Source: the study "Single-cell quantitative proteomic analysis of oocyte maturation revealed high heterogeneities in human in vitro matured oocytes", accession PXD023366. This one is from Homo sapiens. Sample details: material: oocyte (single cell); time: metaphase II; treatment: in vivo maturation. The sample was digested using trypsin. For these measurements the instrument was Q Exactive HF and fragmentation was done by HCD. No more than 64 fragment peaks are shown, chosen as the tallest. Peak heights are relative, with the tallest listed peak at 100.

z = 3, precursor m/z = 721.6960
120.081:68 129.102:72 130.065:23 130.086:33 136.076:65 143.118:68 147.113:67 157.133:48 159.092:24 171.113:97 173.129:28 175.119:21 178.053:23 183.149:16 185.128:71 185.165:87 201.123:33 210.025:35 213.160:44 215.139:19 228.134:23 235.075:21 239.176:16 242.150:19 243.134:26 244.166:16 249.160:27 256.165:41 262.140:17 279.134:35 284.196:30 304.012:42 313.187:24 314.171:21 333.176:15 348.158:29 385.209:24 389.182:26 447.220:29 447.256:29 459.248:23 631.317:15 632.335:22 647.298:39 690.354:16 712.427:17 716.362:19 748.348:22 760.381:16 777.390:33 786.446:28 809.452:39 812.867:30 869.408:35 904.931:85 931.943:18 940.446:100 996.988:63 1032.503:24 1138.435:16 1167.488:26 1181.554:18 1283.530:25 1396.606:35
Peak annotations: 147.113 = y1, 262.140 = y2, 333.176 = y3, 447.220 = y4, 647.298 = y6, 760.381 = y7, 1283.530 = y11, 1396.606 = y12, 748.348 = y13²⁺, 812.867 = y14²⁺, 869.408 = y15²⁺, 904.931 = y16²⁺, 940.446 = y17²⁺, 996.988 = y18²⁺, 1032.503 = y19²⁺, 171.113 = b2, 284.196 = b3, 129.102 = y1-H2O, 130.086 = y1-NH3, 143.118 = a2, 256.165 = internal AIA, 314.171 = internal ALE, 385.209 = internal AALE
Top candidate: VAIAALEVLEEENLAENADK with a sodium ion in place of a proton (+21.982 Da) (unlocalised)
Confidence in the match: high
Protein match: Ornithine aminotransferase, mitochondrial (OAT, P04181)
Location: 332-351
Observed mass: 2162.066 Da